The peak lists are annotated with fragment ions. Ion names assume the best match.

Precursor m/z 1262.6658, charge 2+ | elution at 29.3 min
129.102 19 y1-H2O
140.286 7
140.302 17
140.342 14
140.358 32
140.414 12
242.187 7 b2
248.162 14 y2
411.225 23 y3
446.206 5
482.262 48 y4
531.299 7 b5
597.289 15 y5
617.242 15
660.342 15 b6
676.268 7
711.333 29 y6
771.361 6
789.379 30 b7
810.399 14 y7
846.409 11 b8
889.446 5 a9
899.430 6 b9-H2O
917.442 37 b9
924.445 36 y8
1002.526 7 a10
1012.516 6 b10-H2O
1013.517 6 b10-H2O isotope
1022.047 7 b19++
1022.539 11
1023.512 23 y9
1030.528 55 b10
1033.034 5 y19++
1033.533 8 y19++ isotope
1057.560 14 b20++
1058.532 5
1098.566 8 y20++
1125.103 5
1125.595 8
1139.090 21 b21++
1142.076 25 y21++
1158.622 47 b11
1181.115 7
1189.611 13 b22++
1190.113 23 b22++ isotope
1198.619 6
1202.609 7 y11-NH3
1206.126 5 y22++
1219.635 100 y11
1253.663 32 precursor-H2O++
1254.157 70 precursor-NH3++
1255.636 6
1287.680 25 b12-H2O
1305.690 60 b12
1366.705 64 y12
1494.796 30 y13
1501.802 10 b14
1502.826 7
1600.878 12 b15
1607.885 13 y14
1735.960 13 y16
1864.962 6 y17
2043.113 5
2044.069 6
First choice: LKSMAEEGALKFPVVNVNDAYTK - moderate, 80%; LKAM[+15.9949]AEEGALKFPVVNVNDAYTK - very weak, 20%
The fragments do not clearly separate these candidates.
Observed mass: 2523.317 Da

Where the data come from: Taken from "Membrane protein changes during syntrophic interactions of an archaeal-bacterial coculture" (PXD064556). Species in the dataset: Nitratidesulfovibrio vulgaris str. Hildenborough and Methanococcus maripaludis S2. Sample details: treatment: monoculture; material: whole cells; medium: CCMA medium, anaerobic, 37 °C; time: stationary phase. The proteins underwent trypsin digestion. Acquisition: HCD on Orbitrap Exploris 480.